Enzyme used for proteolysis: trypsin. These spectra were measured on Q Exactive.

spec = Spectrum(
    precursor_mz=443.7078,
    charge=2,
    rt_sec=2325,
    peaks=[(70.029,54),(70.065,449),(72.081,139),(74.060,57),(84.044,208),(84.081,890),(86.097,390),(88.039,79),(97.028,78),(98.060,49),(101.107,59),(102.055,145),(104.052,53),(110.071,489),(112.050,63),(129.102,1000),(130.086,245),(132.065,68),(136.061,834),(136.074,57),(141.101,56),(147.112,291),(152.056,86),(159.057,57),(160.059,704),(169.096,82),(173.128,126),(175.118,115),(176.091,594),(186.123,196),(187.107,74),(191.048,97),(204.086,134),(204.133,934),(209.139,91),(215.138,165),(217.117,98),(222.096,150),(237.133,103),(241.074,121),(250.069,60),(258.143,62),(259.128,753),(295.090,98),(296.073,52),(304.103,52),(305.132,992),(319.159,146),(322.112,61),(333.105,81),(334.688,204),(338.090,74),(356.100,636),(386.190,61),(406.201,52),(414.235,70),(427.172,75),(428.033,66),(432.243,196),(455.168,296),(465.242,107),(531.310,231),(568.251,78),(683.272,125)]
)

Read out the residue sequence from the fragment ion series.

Precursor m/z 443.7078 at 2+ works out to 885.401 Da neutral mass.

y fragments, read from the C-terminus, starting with one water and one proton (19.018):
y1 147.112: +128.094 = K
y2 204.133: +57.021 = G
y3 319.159: +115.026 = D
y4 432.243: +113.084 = L/I
y5 531.310: +99.067 = V
Intact peptide (MH+) less the final y ion: 355.10 = a gap, left open

From a start of one proton (1.007), the b ions read from the N-terminal end:
b 356.100: +355.093 = a gap, left open
b 455.168: +99.068 = V
b 568.251: +113.083 = L/I
b 683.272: +115.021 = D
End of the b ladder to MH+ - H2O: 185.13 = perhaps G + K (order unknown)

Reading, N- to C-terminus: (355.093 Da)VLDGK (unresolved stretches are given as masses). Mass does not tell L from I, so L stands for either.

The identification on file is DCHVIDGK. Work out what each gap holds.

355.093: DCH, 355.095 by calculation
Peptide mass: 885.401 Da (calculated).

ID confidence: 0.99
Assignments: imm(V) (72.081); imm(K-NH3) (84.081); imm(L/I) (86.097); a1 (88.039); imm(K) (101.107); imm(H) (110.071); y1-H2O (129.102); y1-NH3 (130.086); y1 (147.112); y2-H2O (186.123); y2-NH3 (187.107); a2 (191.048); y2 (204.133); y3 (319.159); y6++ (334.688); b3-H2O (338.090); b3 (356.100); y7++ (386.190); y4-H2O (414.235); a4 (427.172); y4 (432.243); b4 (455.168); int HVID (465.242); y5 (531.310); b5 (568.251); b6 (683.272)